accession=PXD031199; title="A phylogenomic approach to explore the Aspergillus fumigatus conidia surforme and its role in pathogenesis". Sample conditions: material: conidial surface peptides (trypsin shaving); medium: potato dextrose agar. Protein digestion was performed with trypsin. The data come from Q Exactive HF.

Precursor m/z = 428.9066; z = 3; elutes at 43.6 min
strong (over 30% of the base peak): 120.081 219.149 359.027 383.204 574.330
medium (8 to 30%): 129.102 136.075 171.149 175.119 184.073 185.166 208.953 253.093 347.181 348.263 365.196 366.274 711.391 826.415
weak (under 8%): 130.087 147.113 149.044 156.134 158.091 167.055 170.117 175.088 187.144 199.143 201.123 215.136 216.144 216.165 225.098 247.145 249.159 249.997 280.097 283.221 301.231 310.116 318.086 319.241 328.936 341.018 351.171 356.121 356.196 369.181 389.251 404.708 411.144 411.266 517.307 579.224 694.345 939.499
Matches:
* FVVIDHGQTLR | 99%
Modified residues: none
Theoretical neutral mass: 1283.6986 Da
Error: -0.5 ppm
Share of listed intensity explained: 45%
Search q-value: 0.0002
Neutral mass: 1283.698 Da
Order not shown by the fragments: F1-V2, T9-L10
Labelled peaks: 175.119 y1, 389.251 y3, 517.307 y4, 826.415 y7, 939.499 y8, 247.145 b2, 574.330 b5, 711.391 b6, 356.196 b6^2, 158.091 y1-NH3, 404.708 y7-H2O^2, 219.149 a2, 171.149 internal VV-CO, 199.143 internal VV, 225.098 internal DH-CO, 253.093 internal DH, 310.116 internal DHG, 120.081 F immonium